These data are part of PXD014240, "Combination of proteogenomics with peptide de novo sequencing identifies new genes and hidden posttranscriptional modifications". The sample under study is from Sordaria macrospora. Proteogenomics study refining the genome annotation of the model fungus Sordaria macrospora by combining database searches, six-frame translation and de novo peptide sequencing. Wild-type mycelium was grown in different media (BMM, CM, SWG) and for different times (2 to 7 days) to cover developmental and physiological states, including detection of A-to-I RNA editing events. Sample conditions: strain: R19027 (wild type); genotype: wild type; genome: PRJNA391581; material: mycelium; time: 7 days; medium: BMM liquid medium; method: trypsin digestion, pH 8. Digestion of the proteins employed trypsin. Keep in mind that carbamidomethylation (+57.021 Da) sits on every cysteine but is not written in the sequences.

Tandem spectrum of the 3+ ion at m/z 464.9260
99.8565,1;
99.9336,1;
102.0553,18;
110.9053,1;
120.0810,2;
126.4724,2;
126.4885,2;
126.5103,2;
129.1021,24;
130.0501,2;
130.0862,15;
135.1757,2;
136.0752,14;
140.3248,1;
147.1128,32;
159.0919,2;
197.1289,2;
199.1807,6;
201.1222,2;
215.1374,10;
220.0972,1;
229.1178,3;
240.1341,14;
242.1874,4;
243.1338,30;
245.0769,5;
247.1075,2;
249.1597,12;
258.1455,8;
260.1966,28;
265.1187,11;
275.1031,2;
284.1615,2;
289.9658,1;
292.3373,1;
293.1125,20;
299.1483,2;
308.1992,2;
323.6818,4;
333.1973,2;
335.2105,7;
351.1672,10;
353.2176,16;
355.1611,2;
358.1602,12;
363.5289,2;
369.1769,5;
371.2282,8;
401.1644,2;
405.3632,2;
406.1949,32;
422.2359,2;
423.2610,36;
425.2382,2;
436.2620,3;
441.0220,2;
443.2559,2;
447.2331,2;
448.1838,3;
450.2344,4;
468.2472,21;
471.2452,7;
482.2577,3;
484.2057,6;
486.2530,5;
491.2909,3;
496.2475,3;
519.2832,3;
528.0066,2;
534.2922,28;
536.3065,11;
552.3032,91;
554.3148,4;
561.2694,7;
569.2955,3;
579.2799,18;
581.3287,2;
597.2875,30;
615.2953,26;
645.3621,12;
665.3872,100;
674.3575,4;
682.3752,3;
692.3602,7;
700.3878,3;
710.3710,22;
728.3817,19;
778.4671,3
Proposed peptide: EKIDELLEYIK
Conf.: 99%
Elemental formula: C64H105N13O21
Matched intensity: 79%
Bond coverage: 9 of 10
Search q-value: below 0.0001
Protein match: Structural maintenance of chromosomes protein (SMACR_01999, A0A8S8ZS30)
Species: Sordaria macrospora
Precursor neutral mass: 1391.756 Da
Fragment annotation:
| m/z | ion |
|---|---|
| 102.0553 | a1 |
| 129.1021 | y1-H2O |
| 130.0862 | y1-NH3 |
| 136.0752 | immonium Y |
| 147.1128 | y1 |
| 201.1222 | internal ID-CO |
| 215.1374 | internal EL-CO |
| 229.1178 | internal ID |
| 240.1341 | b2-H2O |
| 242.1874 | y2-H2O |
| 243.1338 | internal EL |
| 245.0769 | internal DE |
| 258.1455 | b2 |
| 260.1966 | y2 |
| 265.1187 | internal EY-CO |
| 275.1031 | internal EY-H2O |
| 293.1125 | internal EY |
| 299.1483 | b5-H2O++ |
| 333.1973 | y5++ |
| 353.2176 | b3-H2O |
| 358.1602 | internal IDE |
| 371.2282 | b3 |
| 406.1949 | internal LEY |
| 423.2610 | y3 |
| 468.2472 | b4-H2O |
| 471.2452 | internal IDEL |
| 486.2530 | b4 |
| 519.2832 | internal LLEY |
| 534.2922 | y4-H2O |
| 552.3032 | y4 |
| 597.2875 | b5-H2O |
| 615.2953 | b5 |
| 665.3872 | y5 |
| 700.3878 | a6 |
| 710.3710 | b6-H2O |
| 728.3817 | b6 |
| 778.4671 | y6 |